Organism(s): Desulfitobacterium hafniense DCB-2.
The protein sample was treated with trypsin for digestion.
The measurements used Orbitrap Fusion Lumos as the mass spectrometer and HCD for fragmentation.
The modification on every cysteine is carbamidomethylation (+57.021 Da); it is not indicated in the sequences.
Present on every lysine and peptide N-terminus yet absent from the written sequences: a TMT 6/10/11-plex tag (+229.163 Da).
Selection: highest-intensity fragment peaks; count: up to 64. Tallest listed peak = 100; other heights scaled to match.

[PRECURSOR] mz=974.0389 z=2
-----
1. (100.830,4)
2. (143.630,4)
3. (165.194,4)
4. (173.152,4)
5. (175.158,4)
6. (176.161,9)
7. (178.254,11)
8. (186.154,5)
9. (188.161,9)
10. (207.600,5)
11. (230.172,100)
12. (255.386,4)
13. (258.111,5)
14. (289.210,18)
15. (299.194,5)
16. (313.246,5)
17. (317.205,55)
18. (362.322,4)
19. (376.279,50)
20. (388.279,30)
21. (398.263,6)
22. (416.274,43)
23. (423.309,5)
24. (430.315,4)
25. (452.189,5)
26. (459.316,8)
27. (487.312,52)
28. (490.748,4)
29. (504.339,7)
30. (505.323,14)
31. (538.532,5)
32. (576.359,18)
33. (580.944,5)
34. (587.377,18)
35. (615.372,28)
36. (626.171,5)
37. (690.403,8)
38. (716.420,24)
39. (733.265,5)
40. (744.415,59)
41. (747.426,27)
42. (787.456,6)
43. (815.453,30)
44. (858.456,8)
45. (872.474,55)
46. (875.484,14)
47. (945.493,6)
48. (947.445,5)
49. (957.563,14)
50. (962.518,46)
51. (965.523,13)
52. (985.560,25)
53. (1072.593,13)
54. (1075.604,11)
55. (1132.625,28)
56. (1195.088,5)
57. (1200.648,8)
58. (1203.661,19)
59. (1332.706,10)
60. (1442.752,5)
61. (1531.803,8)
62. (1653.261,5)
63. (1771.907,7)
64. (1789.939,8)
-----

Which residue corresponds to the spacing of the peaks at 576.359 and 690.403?
The separation is 114.044, consistent with asparagine (N) at residue mass 114.043.

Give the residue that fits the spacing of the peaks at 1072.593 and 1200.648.
gap=128.055; residue=glutamine (Q); residue mass=128.059

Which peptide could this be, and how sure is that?
SVAQEAGISQGNAEK
Confidence: 99%

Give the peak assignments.
whole tag: 230.172
internal QE: 258.111
a1: 289.210
b1: 317.205
y1: 376.279
a2: 388.279
b2-H2O: 398.263
b2: 416.274
a3: 459.316
b3: 487.312
y2: 505.323
y3: 576.359
a4: 587.377
b4: 615.372
y4: 690.403
a5: 716.420
b5: 744.415
y5: 747.426
a6: 787.456
b6: 815.453
y6-NH3: 858.456
b7: 872.474
y6: 875.484
y7-NH3: 945.493
a8: 957.563
y7: 962.518
precursor-NH3^2+: 965.523
b8: 985.560
b9: 1072.593
y8: 1075.604
y9: 1132.625
b10: 1200.648
y10: 1203.661
y11: 1332.706
b13: 1442.752
y13: 1531.803

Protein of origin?
Methyl-accepting chemotaxis sensory transducer (Dhaf_4075, B8FT68), residues 195 to 209.

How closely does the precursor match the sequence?
Using the theoretical m/z of 974.0310, one obtains an error of +8.1 ppm.

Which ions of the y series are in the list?
y1, y2, y3, y4, y5, y6, y7, y8, y9, y10, y11 and y13.

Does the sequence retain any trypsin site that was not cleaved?
No missed sites.